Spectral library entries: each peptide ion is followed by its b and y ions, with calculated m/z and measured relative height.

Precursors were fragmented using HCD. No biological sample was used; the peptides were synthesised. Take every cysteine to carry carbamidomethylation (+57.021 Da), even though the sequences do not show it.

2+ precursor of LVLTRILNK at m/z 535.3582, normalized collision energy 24
m/z 147.113 (22) y1,
m/z 213.160 (56) b2,
m/z 261.156 (28) y2,
m/z 326.244 (8) b3,
m/z 374.240 (7) y3,
m/z 429.282 (45) y7^2+,
m/z 478.816 (15) y8^2+,
m/z 583.393 (5) b5,
m/z 643.425 (5) y5,
m/z 696.477 (8) b6,
m/z 744.473 (24) y6,
m/z 809.561 (33) b7,
m/z 857.557 (100) y7,
m/z 923.604 (28) b8,
m/z 956.625 (7) y8

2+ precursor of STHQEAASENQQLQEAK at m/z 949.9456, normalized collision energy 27
m/z 147.113 (4) y1,
m/z 218.150 (14) y2,
m/z 326.146 (28) b3,
m/z 347.193 (14) y3,
m/z 454.204 (34) b4,
m/z 475.251 (19) y4,
m/z 583.247 (39) b5,
m/z 588.335 (14) y5,
m/z 654.284 (38) b6,
m/z 656.282 (4) b12^2+,
m/z 712.824 (3) b13^2+,
m/z 716.394 (10) y6,
m/z 725.321 (35) b7,
m/z 776.853 (2) b14^2+,
m/z 787.376 (4) y14^2+,
m/z 812.353 (9) b8,
m/z 841.374 (7) b15^2+,
m/z 844.452 (7) y7,
m/z 855.906 (100) y15^2+,
m/z 876.893 (6) b16^2+,
m/z 906.430 (7) y16^2+,
m/z 958.495 (19) y8,
m/z 1055.439 (9) b10,
m/z 1087.538 (13) y9,
m/z 1174.570 (48) y10,
m/z 1183.497 (8) b11,
m/z 1245.607 (37) y11,
m/z 1311.556 (10) b12,
m/z 1316.644 (39) y12,
m/z 1424.640 (14) b13,
m/z 1445.687 (37) y13,
m/z 1552.699 (9) b14,
m/z 1573.745 (27) y14,
m/z 1681.741 (7) b15

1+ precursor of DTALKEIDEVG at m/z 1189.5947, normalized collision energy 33
m/z 217.082 (7) b2,
m/z 288.119 (77) b3,
m/z 401.203 (52) b4,
m/z 529.298 (13) b5,
m/z 658.341 (100) b6,
m/z 771.425 (37) b7,
m/z 789.399 (19) y7,
m/z 886.452 (24) b8,
m/z 973.520 (2) y9,
m/z 1015.494 (11) b9,
m/z 1074.568 (1) y10,
m/z 1114.563 (11) b10